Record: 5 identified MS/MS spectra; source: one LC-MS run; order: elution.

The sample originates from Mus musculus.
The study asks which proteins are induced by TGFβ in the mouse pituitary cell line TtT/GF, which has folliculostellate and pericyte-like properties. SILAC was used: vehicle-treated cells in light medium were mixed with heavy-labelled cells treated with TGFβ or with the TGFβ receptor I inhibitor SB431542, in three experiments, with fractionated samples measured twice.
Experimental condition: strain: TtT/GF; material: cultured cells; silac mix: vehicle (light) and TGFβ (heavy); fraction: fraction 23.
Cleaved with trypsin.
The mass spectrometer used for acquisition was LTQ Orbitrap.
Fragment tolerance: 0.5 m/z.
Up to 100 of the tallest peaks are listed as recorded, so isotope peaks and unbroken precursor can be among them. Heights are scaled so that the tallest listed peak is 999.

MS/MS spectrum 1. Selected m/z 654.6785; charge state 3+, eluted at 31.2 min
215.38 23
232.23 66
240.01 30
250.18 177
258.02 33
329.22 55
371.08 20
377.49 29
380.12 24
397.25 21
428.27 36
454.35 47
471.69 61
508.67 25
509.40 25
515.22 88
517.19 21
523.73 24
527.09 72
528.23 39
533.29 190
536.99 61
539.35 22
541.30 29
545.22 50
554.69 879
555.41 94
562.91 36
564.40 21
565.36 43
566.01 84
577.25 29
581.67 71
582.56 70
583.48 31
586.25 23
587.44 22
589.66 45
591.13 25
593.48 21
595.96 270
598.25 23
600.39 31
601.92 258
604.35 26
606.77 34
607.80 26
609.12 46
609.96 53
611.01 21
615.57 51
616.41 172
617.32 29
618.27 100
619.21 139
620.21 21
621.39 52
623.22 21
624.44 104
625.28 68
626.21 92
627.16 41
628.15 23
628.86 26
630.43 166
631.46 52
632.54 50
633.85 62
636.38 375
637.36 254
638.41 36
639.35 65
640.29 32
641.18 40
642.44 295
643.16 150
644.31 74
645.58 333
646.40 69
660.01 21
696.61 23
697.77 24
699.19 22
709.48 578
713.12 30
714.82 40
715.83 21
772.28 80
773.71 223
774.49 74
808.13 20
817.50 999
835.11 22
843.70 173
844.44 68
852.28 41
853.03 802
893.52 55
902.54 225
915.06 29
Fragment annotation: 817.50 y16^2, 554.69 b12^2, 853.03 y17^2, 709.48 y14^2, 595.96 b13-H2O^2, 902.54 y18^2, 533.29 y5, 616.41 y12^2 or a7, 626.21 b7-H2O, 515.22 y10^2 or y5-H2O, 566.01 y11^2, 329.22 b4, 627.16 b7-H2O isotope
Assignment: ASVASEVSTTSSTSK[+6.0201]PPTGR[+6.0201] (confidence 99%)
Mods: a heavy SILAC label on K15 and a heavy SILAC label on R20
Source protein: Centrosomal protein of 170 kDa (Cep170, Q6A065)
Organism: Mus musculus
Residues whose order the peaks leave open: A1-S2, S5-E6, V7-T9, T10-S12, T13-K15, P16-R20

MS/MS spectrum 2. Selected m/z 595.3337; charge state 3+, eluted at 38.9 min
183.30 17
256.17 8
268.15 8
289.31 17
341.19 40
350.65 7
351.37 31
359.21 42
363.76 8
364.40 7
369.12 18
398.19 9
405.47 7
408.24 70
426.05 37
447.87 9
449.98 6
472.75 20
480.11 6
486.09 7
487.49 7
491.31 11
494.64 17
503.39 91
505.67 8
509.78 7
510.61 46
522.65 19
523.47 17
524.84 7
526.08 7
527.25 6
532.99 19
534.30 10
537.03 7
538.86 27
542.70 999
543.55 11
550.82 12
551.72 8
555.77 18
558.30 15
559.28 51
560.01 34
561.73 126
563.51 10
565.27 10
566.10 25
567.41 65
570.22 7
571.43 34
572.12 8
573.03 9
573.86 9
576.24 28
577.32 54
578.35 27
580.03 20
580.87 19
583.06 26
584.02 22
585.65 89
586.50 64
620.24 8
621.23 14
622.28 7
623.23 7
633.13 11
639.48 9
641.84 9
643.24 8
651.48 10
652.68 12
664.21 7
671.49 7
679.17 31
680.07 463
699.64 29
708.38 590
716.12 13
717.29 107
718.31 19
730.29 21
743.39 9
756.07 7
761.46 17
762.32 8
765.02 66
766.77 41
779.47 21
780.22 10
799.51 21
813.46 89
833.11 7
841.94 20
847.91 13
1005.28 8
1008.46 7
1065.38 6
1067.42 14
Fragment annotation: 542.70 y17^3, 708.38 b8 or y15^2, 680.07 y14^2, 561.73 y18^3, 717.29 y7 or b16^2, 503.39 y10^2, 813.46 y17^2, 408.24 b5-H2O, 765.02 y16^2, 567.41 y12^2, 359.21 y7^2, 341.19 a4, 426.05 b5, 538.86 y11^2, 583.06 b13^2, 779.47 b9, 841.94 y18^2
Assignment: TGPIGPQGAPGK[+6.0201]PGPDGLR[+6.0201] (confidence 99%)
Mods: a heavy SILAC label on K12 and a heavy SILAC label on R19
Source protein: Collagen alpha-1(V) chain (Col5a1, O88207)
Organism: Mus musculus
Residues whose order the peaks leave open: I4-G5, P6-Q7, P10-K12, G14-R19

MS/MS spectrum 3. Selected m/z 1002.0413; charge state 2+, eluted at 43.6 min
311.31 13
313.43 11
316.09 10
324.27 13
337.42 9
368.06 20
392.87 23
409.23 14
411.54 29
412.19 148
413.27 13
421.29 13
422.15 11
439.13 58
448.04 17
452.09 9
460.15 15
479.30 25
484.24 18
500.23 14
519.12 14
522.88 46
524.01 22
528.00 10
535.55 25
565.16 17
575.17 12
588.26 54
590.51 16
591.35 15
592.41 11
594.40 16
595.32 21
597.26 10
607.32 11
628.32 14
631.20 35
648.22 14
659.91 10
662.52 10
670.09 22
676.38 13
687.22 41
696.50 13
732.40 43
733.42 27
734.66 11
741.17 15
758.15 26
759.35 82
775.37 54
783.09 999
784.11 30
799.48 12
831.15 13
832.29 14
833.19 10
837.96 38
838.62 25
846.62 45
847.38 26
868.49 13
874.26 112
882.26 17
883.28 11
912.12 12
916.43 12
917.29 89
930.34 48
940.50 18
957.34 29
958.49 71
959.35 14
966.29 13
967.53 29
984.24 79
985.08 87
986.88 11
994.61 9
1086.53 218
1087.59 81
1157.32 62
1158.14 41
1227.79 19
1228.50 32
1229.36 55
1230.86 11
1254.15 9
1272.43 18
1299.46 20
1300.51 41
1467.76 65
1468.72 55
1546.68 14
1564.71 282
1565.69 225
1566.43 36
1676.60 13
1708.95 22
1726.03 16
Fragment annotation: 783.09 y18^2, 1564.71 y18, 1086.53 y12, 917.29 b11, 1087.59 y12 isotope, 1467.76 y17, 439.13 b5, 1468.72 y17 isotope, 588.26 y6, 775.37 b9, 732.40 y8, 687.22 b8-NH3, 837.96 y19-H2O^2, 1228.50 y14
Assignment: APAAQPPAAAAPSAVGSPAAAPR[+6.0201] (confidence 99%)
Mods: a heavy SILAC label on R23
Residues whose order the peaks leave open: A1-Q5, P7-A9, P12-V15, G16-S17, P18-R23

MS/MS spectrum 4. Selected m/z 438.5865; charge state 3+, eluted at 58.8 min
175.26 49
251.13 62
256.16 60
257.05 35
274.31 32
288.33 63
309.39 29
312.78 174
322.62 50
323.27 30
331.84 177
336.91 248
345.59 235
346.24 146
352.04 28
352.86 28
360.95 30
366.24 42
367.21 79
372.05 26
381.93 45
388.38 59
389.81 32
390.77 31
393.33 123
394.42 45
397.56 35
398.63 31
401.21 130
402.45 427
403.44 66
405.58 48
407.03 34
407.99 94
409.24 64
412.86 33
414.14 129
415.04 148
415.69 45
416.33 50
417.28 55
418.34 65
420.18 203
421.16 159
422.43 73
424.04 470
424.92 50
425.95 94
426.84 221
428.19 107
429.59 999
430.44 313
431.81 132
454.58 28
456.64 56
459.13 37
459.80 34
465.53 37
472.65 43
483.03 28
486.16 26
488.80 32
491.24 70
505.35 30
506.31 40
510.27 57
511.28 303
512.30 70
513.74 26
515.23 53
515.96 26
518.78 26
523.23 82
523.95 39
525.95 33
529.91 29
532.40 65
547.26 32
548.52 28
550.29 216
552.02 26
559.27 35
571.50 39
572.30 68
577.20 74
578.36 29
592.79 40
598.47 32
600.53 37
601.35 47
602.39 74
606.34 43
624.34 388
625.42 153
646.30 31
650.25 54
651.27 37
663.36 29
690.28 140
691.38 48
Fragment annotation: 424.04 y3, 402.45 b7^2, 624.34 y5, 511.28 y4, 345.59 b6^2, 420.18 y7^2, 312.78 y5^2, 625.42 y5 isotope, 690.28 b6, 401.21 y10^3, 393.33 b7-H2O^2, 367.21 y2, 577.20 b5, 512.30 y4 isotope, 251.13 b2, 424.92 y3 isotope, 691.38 b6 isotope, 578.36 b5 isotope
Assignment: IHPQTIISGWR[+6.0201] (confidence 99%)
Mods: a heavy SILAC label on R11
Source protein: T-complex protein 1 subunit beta (Cct2, P80314)
Organism: Mus musculus
Residues whose order the peaks leave open: P3-Q4, W10-R11

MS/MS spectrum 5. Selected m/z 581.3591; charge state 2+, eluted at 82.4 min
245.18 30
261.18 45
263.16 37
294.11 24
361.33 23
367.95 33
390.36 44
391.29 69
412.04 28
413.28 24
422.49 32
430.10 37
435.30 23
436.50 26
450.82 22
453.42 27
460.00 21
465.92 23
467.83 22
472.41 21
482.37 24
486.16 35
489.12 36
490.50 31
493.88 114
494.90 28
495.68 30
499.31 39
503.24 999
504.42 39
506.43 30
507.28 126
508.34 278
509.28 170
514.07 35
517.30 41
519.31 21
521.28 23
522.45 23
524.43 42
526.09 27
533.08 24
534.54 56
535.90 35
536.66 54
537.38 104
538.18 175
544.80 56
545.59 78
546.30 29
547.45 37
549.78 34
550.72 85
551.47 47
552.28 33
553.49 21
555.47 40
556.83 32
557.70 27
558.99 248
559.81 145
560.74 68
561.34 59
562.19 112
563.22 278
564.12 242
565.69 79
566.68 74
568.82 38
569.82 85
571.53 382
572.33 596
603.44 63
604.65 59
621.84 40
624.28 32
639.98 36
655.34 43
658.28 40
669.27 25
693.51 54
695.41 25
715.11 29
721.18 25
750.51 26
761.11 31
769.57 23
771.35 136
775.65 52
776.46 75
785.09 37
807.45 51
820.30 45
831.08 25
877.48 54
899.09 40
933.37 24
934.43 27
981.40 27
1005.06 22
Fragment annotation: 503.24 y9^2, 572.33 precursor-H2O^2, 771.35 b8, 391.29 y3, 603.44 y5, 807.45 y7, 658.28 b7, 750.51 y6, 294.11 y2
Assignment: GVPTGFVLPIR[+6.0201] (confidence 99%)
Mods: a heavy SILAC label on R11
Source protein: C-1-tetrahydrofolate synthase, cytoplasmic (Mthfd1, Q922D8)
Organism: Mus musculus
Residues whose order the peaks leave open: G1-V2, P3-T4, I10-R11